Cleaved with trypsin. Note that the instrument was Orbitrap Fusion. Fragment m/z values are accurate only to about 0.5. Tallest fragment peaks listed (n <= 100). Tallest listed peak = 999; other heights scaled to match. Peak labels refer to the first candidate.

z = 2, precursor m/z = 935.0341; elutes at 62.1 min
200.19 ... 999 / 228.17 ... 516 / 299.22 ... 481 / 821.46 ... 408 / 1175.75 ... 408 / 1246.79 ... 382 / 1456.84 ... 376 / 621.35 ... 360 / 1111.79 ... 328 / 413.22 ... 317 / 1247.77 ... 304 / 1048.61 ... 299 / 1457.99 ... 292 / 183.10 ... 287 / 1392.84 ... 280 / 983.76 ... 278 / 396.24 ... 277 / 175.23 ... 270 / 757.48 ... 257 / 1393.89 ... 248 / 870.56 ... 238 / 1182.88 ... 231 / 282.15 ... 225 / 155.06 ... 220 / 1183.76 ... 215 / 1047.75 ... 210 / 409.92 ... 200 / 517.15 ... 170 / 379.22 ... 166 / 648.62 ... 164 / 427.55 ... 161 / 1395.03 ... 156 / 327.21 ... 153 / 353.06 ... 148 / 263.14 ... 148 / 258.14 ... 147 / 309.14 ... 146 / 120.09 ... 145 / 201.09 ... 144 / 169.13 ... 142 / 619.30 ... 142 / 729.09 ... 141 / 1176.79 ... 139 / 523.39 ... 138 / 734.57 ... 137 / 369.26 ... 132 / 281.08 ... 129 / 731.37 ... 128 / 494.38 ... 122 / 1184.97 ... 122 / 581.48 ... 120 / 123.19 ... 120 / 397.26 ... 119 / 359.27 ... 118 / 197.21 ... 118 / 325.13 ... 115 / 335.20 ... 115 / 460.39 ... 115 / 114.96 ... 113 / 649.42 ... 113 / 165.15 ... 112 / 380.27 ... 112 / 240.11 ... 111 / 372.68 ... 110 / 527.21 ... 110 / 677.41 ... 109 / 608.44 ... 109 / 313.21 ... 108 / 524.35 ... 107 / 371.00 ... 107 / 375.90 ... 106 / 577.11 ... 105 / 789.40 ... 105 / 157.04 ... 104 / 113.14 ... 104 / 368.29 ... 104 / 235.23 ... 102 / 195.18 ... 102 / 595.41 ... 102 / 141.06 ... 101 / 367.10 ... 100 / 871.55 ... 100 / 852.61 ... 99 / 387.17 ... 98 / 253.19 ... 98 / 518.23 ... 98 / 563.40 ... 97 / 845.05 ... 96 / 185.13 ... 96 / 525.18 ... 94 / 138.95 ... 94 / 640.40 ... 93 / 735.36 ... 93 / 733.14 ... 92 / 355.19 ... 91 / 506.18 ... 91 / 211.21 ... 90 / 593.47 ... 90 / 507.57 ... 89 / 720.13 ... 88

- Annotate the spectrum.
  175.23 (y1); 200.19 (a2); 211.21 (b2-NH3); 228.17 (b2); 282.15 (b3-NH3); 299.22 (b3); 369.26 (y3-H2O); 387.17 (y3); 396.24 (b4-NH3); 413.22 (b4); 595.41 (a6); 621.35 (y5); 677.41 (b7-NH3); 729.09 (y13++); 734.57 (y6); 821.46 (y7); 1047.75 (y9); 1048.61 (b10); 1175.75 (y10); 1176.79 (y10 M+1); 1246.79 (y11); 1247.77 (y11 M+1); 1456.84 (y13); 1457.99 (y13 M+1)

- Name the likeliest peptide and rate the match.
  1) NIANPIAQILSLSM[Oxidation]LVR [very strong, 99%]

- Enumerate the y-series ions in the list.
  y1, y3, y5, y6, y7, y9, y10, y11 and y13.

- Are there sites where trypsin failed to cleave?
  Missed cleavages: none.

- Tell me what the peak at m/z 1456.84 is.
  m/z 1456.84 is assigned as y13, that is, the last 13 residues (PIAQILSLSMLVR), charge 1+.

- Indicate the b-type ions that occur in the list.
  b2, b3, b4 and b10.